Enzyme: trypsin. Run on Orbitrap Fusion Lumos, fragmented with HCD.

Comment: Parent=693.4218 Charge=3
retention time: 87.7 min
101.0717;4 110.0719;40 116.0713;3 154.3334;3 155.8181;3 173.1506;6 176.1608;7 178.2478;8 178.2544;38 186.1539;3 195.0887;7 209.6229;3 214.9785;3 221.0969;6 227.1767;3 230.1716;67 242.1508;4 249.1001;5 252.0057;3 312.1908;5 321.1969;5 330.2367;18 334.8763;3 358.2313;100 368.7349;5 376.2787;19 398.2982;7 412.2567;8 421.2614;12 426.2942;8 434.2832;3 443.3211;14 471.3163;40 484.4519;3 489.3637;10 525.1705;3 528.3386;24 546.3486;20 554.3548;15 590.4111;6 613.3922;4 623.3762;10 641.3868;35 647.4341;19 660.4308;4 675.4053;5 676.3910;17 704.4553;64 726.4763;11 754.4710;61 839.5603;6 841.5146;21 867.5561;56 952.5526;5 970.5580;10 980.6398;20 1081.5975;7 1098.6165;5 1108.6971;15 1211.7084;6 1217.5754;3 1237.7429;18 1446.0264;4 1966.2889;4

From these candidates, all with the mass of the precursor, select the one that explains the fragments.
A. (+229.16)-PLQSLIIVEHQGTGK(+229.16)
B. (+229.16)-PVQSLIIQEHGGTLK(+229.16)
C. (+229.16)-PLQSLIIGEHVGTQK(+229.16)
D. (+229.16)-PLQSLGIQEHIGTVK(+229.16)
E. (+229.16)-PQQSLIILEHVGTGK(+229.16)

The answer is (+229.16)-PVQSLIIQEHGGTLK(+229.16), option B.

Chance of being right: 0.99
What each peak is:
376.2787	y1
489.3637	y2
590.4111	y3
647.4341	y4
704.4553	y5
841.5146	y6
421.2614	y6^2
970.5580	y7
1098.6165	y8
1211.7084	y9
426.2942	b2
554.3548	b3
641.3868	b4
754.4710	b5
867.5561	b6
980.6398	b7
1108.6971	b8
1237.7429	b9
412.2567	y6-H2O^2
952.5526	y7-H2O
1081.5975	y8-NH3
623.3762	b4-H2O
398.2982	a2
613.3922	a4
726.4763	a5
839.5603	a6
195.0887	int HG
227.1767	int LI
242.1508	int IQ
101.0717	Q immonium
110.0719	H immonium
230.1716	cleaved tag